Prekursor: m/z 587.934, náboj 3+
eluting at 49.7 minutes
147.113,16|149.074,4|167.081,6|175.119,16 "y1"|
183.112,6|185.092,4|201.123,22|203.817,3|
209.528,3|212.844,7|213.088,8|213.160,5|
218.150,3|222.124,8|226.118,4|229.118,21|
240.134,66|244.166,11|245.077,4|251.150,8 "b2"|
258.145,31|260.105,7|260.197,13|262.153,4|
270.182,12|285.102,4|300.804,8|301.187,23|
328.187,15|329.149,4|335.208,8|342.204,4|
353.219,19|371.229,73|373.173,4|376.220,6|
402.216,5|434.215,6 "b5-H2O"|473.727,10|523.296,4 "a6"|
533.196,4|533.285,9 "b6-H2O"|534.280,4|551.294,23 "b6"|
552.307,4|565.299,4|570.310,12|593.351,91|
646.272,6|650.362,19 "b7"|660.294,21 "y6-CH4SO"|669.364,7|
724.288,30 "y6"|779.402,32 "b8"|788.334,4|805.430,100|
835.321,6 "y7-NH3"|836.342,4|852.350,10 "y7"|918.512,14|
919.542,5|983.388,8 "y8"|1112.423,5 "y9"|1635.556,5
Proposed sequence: IHGGSVVEMQGDEM(+15.99)TR
Est. probability: 90%
Modifications: oxidation on M14; Protein: Isocitrate dehydrogenase [NADP] cytoplasmic (Idh1, P41562); Residues: 5-20; Protein's organism: Rattus norvegicus

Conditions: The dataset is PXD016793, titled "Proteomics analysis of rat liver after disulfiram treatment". Sample organism: Rattus norvegicus. Liver homogenized in sodium deoxycholate buffer, reduced/alkylated (TCEP, chloroacetamide), trypsin digested, SDB-RPS StageTip cleanup; nanoLC C18 120 min gradient, Q Exactive HF-X DDA top20 HCD positive mode; MaxQuant LFQ. Sample details: strain: Sprague-Dawley; material: liver; treatment: disulfiram; dose: 100 mg/kg body weight; medium: standard diet; time: 12 weeks. Digestion protease: trypsin. The technique used to fragment the peptides was HCD.